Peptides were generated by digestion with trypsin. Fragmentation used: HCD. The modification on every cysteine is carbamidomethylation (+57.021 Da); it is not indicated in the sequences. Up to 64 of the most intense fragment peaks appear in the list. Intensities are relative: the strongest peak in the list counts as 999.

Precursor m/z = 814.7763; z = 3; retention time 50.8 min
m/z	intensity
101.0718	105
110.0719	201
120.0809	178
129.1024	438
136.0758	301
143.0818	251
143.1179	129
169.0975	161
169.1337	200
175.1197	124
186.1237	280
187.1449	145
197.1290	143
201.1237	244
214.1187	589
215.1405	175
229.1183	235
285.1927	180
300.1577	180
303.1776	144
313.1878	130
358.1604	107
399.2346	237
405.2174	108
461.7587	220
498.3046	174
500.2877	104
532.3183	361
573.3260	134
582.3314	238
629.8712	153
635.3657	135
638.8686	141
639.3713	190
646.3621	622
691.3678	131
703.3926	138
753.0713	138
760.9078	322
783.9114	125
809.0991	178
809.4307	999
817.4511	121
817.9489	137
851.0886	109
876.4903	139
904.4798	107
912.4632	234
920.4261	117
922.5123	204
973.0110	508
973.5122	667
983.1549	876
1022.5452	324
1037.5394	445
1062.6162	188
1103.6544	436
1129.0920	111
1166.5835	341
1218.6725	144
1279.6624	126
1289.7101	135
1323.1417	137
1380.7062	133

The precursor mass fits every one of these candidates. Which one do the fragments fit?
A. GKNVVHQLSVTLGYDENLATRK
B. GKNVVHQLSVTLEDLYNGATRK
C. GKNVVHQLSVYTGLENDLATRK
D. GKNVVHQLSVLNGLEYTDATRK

B

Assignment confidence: confident
Ions assigned:
* 809.4307 = y7
* 973.5122 = y17++ isotope
* 646.3621 = y6
* 214.1187 = internal NV
* 973.0110 = y17++
* 1037.5394 = y9
* 129.1024 = y1-H2O
* 532.3183 = y5
* 1166.5835 = y10
* 1022.5452 = y18++
* 760.9078 = b14++
* 136.0758 = immonium Y
* 186.1237 = b2
* 201.1237 = internal LS
* 582.3314 = b11++
* 399.2346 = b4
* 229.1183 = internal DL
* 461.7587 = y8++
* 922.5123 = y8
* 110.0719 = immonium H
* 639.3713 = b12++ isotope
* 1062.6162 = b10
* 809.0991 = precursor-NH3+++
* 215.1405 = internal TL
* 498.3046 = b5
* 169.0975 = b2-NH3
* 629.8712 = b12-H2O++
* 187.1449 = internal TL-CO
* 197.1290 = internal TL-H2O
* 638.8686 = b12++
* 753.0713 = y20+++
* 703.3926 = b13++
* 817.9489 = b15++ isotope
* 635.3657 = b6
* 573.3260 = b11-H2O++
* 1380.7062 = y12
* 313.1878 = internal NVV
* 1279.6624 = y11
* 783.9114 = y14++
* 817.4511 = b15++
* 1129.0920 = y20++
* 405.2174 = y7++
* 358.1604 = internal LED
* 904.4798 = y16++
* 101.0718 = immonium Q